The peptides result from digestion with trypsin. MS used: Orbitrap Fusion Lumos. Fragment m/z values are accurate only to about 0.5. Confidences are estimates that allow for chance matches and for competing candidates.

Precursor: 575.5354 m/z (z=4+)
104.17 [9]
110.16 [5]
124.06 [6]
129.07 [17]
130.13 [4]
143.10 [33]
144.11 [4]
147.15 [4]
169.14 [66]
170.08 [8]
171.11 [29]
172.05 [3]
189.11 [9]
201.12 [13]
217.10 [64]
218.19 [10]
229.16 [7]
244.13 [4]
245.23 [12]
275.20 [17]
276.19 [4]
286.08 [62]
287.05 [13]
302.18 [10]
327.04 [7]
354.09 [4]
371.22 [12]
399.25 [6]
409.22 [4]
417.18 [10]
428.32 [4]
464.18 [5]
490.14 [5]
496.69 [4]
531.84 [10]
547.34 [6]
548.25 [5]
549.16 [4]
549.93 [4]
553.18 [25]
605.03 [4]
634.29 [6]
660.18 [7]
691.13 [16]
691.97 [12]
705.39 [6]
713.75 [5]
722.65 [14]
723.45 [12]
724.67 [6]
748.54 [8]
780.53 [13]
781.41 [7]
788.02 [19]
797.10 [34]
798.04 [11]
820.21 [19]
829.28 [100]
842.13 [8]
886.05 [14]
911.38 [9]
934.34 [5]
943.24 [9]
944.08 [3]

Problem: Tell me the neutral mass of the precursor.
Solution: 2298.112 Da; that is (m/z − 1.00728) times 4.

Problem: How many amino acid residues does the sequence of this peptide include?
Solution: The peptide has 21 residues.

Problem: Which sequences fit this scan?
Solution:
1. IMGLDLPDGGHLTHGFM(ox)TDKK, confident

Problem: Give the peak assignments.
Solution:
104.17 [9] imm. M
110.16 [5] imm. H
124.06 [6] unknown
129.07 [17] y1-H2O
130.13 [4] unknown
143.10 [33] unknown
144.11 [4] unknown
147.15 [4] y1
169.14 [66] unknown
170.08 [8] unknown
171.11 [29] unknown
172.05 [3] unknown
189.11 [9] unknown
201.12 [13] unknown
217.10 [64] a2
218.19 [10] unknown
229.16 [7] unknown
244.13 [4] unknown
245.23 [12] b2
275.20 [17] y2
276.19 [4] unknown
286.08 [62] unknown
287.05 [13] unknown
302.18 [10] b3
327.04 [7] unknown
354.09 [4] unknown
371.22 [12] unknown
399.25 [6] unknown
409.22 [4] unknown
417.18 [10] unknown
428.32 [4] unknown
464.18 [5] unknown
490.14 [5] unknown
496.69 [4] unknown
531.84 [10] unknown
547.34 [6] unknown
548.25 [5] unknown
549.16 [4] unknown
549.93 [4] unknown
553.18 [25] y15+++
605.03 [4] unknown
634.29 [6] unknown
660.18 [7] unknown
691.13 [16] unknown
691.97 [12] unknown
705.39 [6] unknown
713.75 [5] unknown
722.65 [14] unknown
723.45 [12] unknown
724.67 [6] unknown
748.54 [8] unknown
780.53 [13] y14++
781.41 [7] unknown
788.02 [19] unknown
797.10 [34] unknown
798.04 [11] unknown
820.21 [19] unknown
829.28 [100] y15++
842.13 [8] unknown
886.05 [14] unknown
911.38 [9] unknown
934.34 [5] unknown
943.24 [9] y17++
944.08 [3] unknown

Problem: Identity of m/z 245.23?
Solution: m/z 245.23 is labelled b2, which refers to the first 2 residues (IM), charge 1+.